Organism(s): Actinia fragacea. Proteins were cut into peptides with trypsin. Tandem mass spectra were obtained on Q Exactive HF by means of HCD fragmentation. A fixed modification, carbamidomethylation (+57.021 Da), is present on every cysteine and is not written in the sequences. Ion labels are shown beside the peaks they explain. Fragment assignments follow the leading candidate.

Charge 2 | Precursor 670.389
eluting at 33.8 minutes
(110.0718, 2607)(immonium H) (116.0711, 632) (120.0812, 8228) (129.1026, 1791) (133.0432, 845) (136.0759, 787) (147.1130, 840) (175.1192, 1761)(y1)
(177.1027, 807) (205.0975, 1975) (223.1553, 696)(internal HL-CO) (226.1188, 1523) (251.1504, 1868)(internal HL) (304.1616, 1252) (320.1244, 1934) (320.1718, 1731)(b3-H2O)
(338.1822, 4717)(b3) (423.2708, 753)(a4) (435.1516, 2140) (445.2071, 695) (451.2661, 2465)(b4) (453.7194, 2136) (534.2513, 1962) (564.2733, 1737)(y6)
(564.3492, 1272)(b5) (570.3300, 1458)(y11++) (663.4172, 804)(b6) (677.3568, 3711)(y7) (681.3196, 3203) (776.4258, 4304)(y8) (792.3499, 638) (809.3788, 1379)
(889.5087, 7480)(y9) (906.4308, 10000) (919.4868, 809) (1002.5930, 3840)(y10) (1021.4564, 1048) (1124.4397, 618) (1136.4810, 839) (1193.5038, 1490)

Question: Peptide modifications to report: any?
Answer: No reportable modification.

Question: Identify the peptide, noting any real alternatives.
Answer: LSHLLVLSSGGTR (confidence 99%)

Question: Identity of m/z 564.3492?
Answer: It is b5 at m/z 564.3492: the first 5 residues (LSHLL), charge 1+.

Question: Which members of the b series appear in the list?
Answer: b3, b4, b5 and b6.

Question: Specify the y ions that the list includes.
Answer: y1, y6, y7, y8, y9, y10 and y11.